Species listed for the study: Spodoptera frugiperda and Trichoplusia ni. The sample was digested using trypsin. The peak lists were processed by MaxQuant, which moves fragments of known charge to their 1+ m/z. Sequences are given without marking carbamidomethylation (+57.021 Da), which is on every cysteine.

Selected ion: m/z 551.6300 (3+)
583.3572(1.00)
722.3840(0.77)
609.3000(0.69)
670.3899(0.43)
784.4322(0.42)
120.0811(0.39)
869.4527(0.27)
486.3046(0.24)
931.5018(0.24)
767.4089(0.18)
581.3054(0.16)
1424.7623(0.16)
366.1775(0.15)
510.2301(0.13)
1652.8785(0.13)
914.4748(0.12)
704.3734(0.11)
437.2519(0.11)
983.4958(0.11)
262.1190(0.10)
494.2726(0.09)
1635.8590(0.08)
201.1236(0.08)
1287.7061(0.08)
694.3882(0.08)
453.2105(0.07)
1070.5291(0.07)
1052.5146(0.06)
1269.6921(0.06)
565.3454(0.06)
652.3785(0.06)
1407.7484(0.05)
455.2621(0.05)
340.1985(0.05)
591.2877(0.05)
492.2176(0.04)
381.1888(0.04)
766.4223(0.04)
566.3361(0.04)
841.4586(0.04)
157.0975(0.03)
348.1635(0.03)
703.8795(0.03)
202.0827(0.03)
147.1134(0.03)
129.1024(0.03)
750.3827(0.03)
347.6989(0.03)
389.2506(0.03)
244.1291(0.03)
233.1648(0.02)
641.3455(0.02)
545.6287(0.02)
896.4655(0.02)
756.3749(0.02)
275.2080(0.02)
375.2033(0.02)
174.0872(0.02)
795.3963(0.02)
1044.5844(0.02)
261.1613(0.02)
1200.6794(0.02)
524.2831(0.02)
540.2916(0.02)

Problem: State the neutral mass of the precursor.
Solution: 1651.868 Da = 3 × (m/z − 1.00728).

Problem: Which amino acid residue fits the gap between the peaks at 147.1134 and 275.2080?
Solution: It works out to 128.0946, which fits lysine (K) (residue mass 128.0950).

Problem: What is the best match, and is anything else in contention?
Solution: DLHSGVLFNSPPNKK
Assignment confidence: 0.99

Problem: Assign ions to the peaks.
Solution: 120.08 -> imm(F); 129.10 -> y1-H2O; 147.11 -> y1; 157.10 -> internal-GV; 174.09 -> internal-NS-CO; 201.12 -> a2; 202.08 -> internal-NS; 233.16 -> internal-LF-CO; 244.13 -> internal-SGV; 261.16 -> internal-LF; 262.12 -> internal-FN; 275.21 -> y2; 340.20 -> internal-PNK; 348.16 -> b3-H2O; 366.18 -> b3; 375.20 -> internal-LFN; 381.19 -> internal-HSGV; 389.25 -> y3; 437.25 -> internal-PPNK; 453.21 -> b4; 486.30 -> y4; 492.22 -> b5-H2O; 510.23 -> b5; 545.63 -> precursor-H2O+++; 566.34 -> y5-NH3; 581.31 -> a6; 583.36 -> y5; 591.29 -> b6-H2O; 609.30 -> b6; 652.38 -> y6-H2O; 670.39 -> y6; 694.39 -> a7; 703.88 -> y13-H2O++; 704.37 -> b7-H2O; 722.38 -> b7; 766.42 -> y7-H2O; 767.41 -> y7-NH3; 784.43 -> y7; 841.46 -> a8; 869.45 -> b8; 914.47 -> y8-NH3; 931.50 -> y8; 983.50 -> b9; 1044.58 -> y9; 1052.51 -> b10-H2O; 1070.53 -> b10; 1200.68 -> y11; 1269.69 -> y12-H2O; 1287.71 -> y12; 1407.75 -> y13-NH3; 1424.76 -> y13; 1652.88 -> precursor

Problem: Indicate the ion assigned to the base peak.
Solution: The ion y5 gives the peak at m/z 583.3572; it corresponds to the last 5 residues (PPNKK), charge 1+.

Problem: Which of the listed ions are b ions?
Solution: b3, b4, b5, b6, b7, b8, b9 and b10.

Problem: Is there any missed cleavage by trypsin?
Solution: The missed-cleavage count is 1, with no cut after K14.

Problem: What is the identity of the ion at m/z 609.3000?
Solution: mz=609.3000; ion=b6; description=the first 6 residues (DLHSGV), charge 1+